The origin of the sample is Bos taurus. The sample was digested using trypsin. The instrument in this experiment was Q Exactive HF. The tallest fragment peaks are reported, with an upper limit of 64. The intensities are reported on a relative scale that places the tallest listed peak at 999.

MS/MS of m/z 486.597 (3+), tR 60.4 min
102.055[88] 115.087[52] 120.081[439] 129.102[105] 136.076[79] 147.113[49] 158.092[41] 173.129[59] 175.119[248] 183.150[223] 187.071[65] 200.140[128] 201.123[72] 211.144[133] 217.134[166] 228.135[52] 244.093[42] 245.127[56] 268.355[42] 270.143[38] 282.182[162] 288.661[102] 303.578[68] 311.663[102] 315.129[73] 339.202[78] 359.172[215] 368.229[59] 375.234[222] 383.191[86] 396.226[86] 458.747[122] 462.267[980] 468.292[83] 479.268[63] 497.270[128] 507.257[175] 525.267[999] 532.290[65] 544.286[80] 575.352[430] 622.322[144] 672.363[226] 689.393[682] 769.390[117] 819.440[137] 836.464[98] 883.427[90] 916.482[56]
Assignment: PLAGGEPFNLSSLR - very strong, 99%
Modified residues: none
Calculated monoisotopic mass: 1456.7674 Da
Neutral mass: 1456.769 Da
Order not shown by the fragments: P1-L2, S12-L13
Fragment matches:
mz,ion
102.055,imm E
120.081,imm F
158.092,y1-NH3
173.129,internal LS-CO
175.119,y1
183.150,a2
187.071,internal GE
200.140,internal NL-CO
201.123,internal LS
211.144,b2
217.134,internal PF-CO
228.135,internal NL
244.093,internal GGE
245.127,internal PF
282.182,b3
315.129,internal AGGE
339.202,b4
359.172,internal PFN
368.229,a5
375.234,y3
396.226,b5
458.747,y8-NH3(2+)
462.267,y4
497.270,a6
507.257,b6-H2O
525.267,b6
575.352,y5
622.322,b7
672.363,y6-NH3
689.393,y6
769.390,b8
819.440,y7-NH3
836.464,y7
883.427,b9
916.482,y8-NH3